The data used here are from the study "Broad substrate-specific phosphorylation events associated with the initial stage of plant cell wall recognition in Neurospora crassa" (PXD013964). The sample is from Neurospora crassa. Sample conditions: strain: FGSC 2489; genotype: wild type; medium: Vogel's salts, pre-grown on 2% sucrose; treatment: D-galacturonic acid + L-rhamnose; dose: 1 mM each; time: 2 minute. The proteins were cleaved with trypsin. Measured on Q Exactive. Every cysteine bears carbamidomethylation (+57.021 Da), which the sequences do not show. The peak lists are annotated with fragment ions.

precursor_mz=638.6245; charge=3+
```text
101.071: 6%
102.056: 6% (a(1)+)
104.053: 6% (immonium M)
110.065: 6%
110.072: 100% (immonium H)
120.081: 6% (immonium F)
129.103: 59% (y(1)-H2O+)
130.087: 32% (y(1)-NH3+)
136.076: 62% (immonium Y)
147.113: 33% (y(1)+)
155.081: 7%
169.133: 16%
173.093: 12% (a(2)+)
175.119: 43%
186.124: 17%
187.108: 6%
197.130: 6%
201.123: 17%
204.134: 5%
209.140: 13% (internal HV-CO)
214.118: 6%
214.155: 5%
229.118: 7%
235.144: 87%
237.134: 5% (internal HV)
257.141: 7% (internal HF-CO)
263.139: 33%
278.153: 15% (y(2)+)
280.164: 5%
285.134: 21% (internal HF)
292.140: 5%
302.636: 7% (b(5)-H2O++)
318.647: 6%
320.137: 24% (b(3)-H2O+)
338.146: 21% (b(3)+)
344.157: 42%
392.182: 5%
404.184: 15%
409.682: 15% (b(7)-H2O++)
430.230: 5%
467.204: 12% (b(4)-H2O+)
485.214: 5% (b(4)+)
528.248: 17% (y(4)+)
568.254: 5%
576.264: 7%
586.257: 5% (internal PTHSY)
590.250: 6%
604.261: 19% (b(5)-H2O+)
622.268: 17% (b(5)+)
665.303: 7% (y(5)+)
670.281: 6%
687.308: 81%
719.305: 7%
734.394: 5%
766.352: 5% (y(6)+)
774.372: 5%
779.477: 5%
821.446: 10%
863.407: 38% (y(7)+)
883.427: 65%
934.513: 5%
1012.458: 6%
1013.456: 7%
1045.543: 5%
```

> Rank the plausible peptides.
EAHFHVDNTPTHSYMK (0.99)

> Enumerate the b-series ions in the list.
b3, b4 and b5.